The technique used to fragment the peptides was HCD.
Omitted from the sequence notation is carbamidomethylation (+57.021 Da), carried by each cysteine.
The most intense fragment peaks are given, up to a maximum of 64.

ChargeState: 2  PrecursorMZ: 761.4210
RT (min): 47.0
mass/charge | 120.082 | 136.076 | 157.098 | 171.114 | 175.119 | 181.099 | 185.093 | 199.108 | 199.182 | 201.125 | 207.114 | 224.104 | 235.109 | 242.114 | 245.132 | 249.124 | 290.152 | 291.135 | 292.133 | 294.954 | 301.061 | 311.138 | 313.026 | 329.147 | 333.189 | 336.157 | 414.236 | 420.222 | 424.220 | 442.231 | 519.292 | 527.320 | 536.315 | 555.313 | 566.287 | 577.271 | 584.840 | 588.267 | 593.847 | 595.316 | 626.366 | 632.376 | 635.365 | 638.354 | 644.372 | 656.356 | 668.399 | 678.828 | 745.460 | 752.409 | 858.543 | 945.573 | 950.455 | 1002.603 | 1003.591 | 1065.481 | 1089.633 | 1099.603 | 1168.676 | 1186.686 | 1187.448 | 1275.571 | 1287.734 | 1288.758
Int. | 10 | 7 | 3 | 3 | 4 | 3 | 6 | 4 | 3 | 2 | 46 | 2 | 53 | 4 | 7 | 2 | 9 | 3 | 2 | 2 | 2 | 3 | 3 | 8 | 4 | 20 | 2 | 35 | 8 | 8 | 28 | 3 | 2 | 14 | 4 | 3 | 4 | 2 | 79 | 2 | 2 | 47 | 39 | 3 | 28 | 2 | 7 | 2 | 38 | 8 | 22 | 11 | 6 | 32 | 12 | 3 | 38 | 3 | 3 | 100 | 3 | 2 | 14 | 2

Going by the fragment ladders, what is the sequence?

The precursor appears at m/z 761.4210 with charge 2+; its neutral mass is 1520.827 Da.

From the C-terminus, the y series, with water plus one proton (19.018) as its origin:
y1 175.119: +156.101 = R
y3 333.189: +158.070 = a gap that could be A + S, or G + T
y4 420.222: +87.033 = S
y5 519.292: +99.070 = V
y6 632.376: +113.084 = L/I
y7 745.460: +113.084 = L/I
y8 858.543: +113.083 = L/I
y9 945.573: +87.030 = S
y10 1002.603: +57.030 = G
y11 1089.633: +87.030 = S
y12 1186.686: +97.053 = P
y13 1287.734: +101.048 = T
Step from the final y ion to the whole peptide (MH+): 234.10 = a gap that could be A + Y, or F + S, or H + P

From a start of one proton (1.007), the b ions read from the N-terminal end:
b2 235.109: +234.102 = a gap that could be A + Y, or F + S, or H + P
b3 336.157: +101.048 = T

These steps get as far as [gap 234.102]TPSGSLLLVS[gap 158.070]R, leaving the gaps open. Mass does not tell L from I, so L stands for either.

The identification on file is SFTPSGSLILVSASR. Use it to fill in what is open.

234.102 = SF (calculated 234.100)
158.070 = AS (calculated 158.069)
Whole peptide: calculated 1520.820 Da, measured 1520.827.

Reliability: 99%
Annotation:
* 120.082 = imm F
* 157.098 = internal-PS-CO
* 171.114 = internal-TP-CO
* 175.119 = y1
* 181.099 = internal-TP-H2O
* 185.093 = internal-PS
* 199.108 = internal-TP
* 201.125 = internal-SL
* 207.114 = a2
* 224.104 = internal-PSG-H2O
* 235.109 = b2
* 242.114 = internal-PSG
* 249.124 = internal-FT
* 329.147 = internal-PSGS
* 333.189 = y3
* 336.157 = b3
* 420.222 = y4
* 442.231 = internal-PSGSL
* 519.292 = y5
* 536.315 = y11-H2O^2+
* 555.313 = internal-PSGSLI
* 584.840 = y12-H2O^2+
* 593.847 = y12^2+
* 632.376 = y6
* 635.365 = y13-H2O^2+
* 644.372 = y13^2+
* 745.460 = y7
* 858.543 = y8
* 945.573 = y9
* 1002.603 = y10
* 1089.633 = y11
* 1168.676 = y12-H2O
* 1186.686 = y12
* 1287.734 = y13